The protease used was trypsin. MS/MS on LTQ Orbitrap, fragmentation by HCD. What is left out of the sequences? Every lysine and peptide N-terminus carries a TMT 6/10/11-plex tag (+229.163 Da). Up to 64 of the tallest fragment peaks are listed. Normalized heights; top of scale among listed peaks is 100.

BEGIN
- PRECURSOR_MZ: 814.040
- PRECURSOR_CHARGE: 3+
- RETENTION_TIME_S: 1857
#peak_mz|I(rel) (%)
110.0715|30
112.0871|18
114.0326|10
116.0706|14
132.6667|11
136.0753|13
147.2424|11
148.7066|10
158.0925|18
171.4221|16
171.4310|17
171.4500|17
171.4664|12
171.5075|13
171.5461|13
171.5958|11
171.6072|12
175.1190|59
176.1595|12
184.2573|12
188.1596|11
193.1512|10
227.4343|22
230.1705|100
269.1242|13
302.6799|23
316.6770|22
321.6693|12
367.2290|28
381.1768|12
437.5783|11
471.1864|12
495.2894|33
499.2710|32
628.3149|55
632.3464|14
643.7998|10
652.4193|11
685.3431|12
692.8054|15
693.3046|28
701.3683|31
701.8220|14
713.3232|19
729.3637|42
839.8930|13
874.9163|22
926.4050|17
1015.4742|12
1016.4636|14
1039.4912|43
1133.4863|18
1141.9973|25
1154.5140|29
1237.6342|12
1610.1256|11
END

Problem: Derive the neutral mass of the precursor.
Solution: 2439.098 Da, calculated as (m/z − 1.00728) × 3.

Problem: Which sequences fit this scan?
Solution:
- HQHMHDRDDLYAEQMER	near certain, 99%

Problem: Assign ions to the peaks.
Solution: 175.12 [y1 +R], 926.41 [y7], 1039.49 [y8 +L], 1154.51 [y9 +D], 713.32 [y11 2+ +RD], 367.23 [b1 +H], 495.29 [b2 +Q], 632.35 [b3 +H], 316.68 [b3 2+], 1015.47 [b6 +MHD], 643.80 [b8 2+ +RD], 874.92 [b12 2+], 158.09 [y1-NH3], 692.81 [b9-NH3 2+], 110.07 [imm H], 112.09 [imm R-NH3], 136.08 [imm Y], 230.17 [tag ion]

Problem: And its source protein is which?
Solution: FACT complex subunit SPT16 (SUPT16H, Q9Y5B9), residues 754 to 770.